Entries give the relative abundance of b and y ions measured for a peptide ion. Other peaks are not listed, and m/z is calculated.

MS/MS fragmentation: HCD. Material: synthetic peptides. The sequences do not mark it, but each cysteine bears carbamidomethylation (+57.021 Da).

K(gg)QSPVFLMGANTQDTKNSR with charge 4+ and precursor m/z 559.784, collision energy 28
175.12=3 y1
278.15=2 b4^2+
303.17=1 y5^2+
371.20=3 b2
376.19=3 y3
401.22=5 b6^2+
441.54=8 y12^3+
457.76=7 b7^2+
458.24=6 b3
475.24=4 y8^2+
479.24=1 y13^3+
504.29=2 y4
528.26=1 y14^3+
532.26=12 y9^2+
555.29=3 b4
567.78=9 y10^2+
596.29=100 y11^2+
605.34=8 y5
654.36=24 b5
661.81=75 y12^2+
665.33=1 y18^3+
718.35=23 y13^2+
720.36=7 y6
791.89=10 y14^2+
801.43=38 b6
848.42=7 y7
914.51=17 b7
933.46=1 y17^2+
949.47=5 y8
1063.51=2 y9

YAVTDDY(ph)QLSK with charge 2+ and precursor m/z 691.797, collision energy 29
147.11=4 y1
234.14=8 y2
235.11=76 b2
334.18=11 b3
347.23=4 y3
435.22=4 b4
475.29=2 y4
525.21=12 y8^2+
574.75=13 y9^2+
718.32=9 y5
833.34=16 y6
948.37=42 y7
1049.42=100 y8
1148.49=36 y9
1219.52=9 y10

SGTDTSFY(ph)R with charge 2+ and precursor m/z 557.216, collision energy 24
145.06=13 b2
175.12=6 y1
246.11=21 b3
361.14=23 b4
377.15=4 y5^2+
418.15=18 y2
434.67=2 y6^2+
462.18=18 b5
485.19=22 y7^2+
513.70=7 y8^2+
549.22=6 b6
565.22=46 y3
652.25=100 y4
753.30=75 y5
868.32=60 y6
969.37=9 y7
1026.39=1 y8

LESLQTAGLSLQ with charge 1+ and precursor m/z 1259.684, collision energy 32
147.08=59 y1
243.13=77 b2
260.16=47 y2
330.17=100 b3
347.19=33 y3
443.25=41 b4
460.28=27 y4
517.30=13 y5
571.31=52 b5
588.34=21 y6
672.36=48 b6
689.38=26 y7
743.39=23 b7
800.41=47 b8
817.44=6 y8
913.50=16 b9
1000.53=7 b10

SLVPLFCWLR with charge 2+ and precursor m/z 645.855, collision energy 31
175.12=7 y1
201.12=53 b2
288.20=2 y2
300.19=7 b3
474.28=3 y3
496.26=52 y7^2+
545.80=5 y8^2+
634.31=8 y4
781.38=31 y5
894.47=14 y6
991.52=100 y7
1090.59=6 y8

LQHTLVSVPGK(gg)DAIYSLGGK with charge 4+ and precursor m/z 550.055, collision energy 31
147.11=2 y1
204.13=3 y2
261.16=19 y3
312.67=4 y6^2+
374.24=5 y4
379.21=2 b3
390.22=2 b7^2+
461.27=12 y5
480.26=4 b4
593.34=7 b5
611.82=3 y11^2+
624.34=21 y6
660.35=100 y12^2+
692.41=6 b6
709.89=2 y13^2+
737.42=4 y7
779.44=12 b7
808.46=3 y8
878.51=3 b8
923.48=4 y9
1222.64=1 y11

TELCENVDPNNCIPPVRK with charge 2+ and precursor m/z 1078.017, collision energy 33
231.10=25 b2
303.21=6 y2
344.18=11 b3
499.34=8 y4
504.21=4 b4
596.39=100 y5
633.25=3 b5
709.47=3 y6
747.30=4 b6
846.37=11 b7
869.50=3 y7
906.43=7 y15^2+
961.39=9 b8
962.97=9 y16^2+
983.55=2 y8
1194.64=88 y10
1309.67=23 y11
1522.78=3 y13

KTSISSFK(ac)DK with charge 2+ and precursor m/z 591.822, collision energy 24
147.11=17 y1
230.15=17 b2
262.14=13 y2
317.18=3 b3
430.27=20 b4
432.25=7 y3
517.30=3 b5
527.77=7 y9^2+
579.31=9 y4
604.33=3 b6
666.35=15 y5
751.40=5 b7
753.38=79 y6
866.46=12 y7
921.50=11 b8
953.49=64 y8
1036.53=33 b9
1054.54=100 y9

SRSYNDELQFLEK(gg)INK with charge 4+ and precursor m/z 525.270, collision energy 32
147.11=35 y1
244.14=20 b2
261.16=59 y2
304.64=7 b5^2+
331.17=21 b3
362.16=11 b6^2+
374.24=30 y3
429.76=15 y6^2+
494.24=65 b4
503.29=13 y7^2+
567.32=10 y8^2+
608.28=43 b5
616.38=48 y4
623.86=10 y9^2+
723.31=78 b6
745.42=100 y5
852.35=61 b7
858.50=56 y6
965.43=9 b8
1005.57=78 y7
1093.49=6 b9
1133.63=8 y8

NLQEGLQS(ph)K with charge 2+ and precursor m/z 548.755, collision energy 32
147.11=57 y1
228.13=100 b2
314.11=27 y2
356.19=63 b3
442.17=10 y3
555.25=12 y4
612.28=72 y5
741.32=48 y6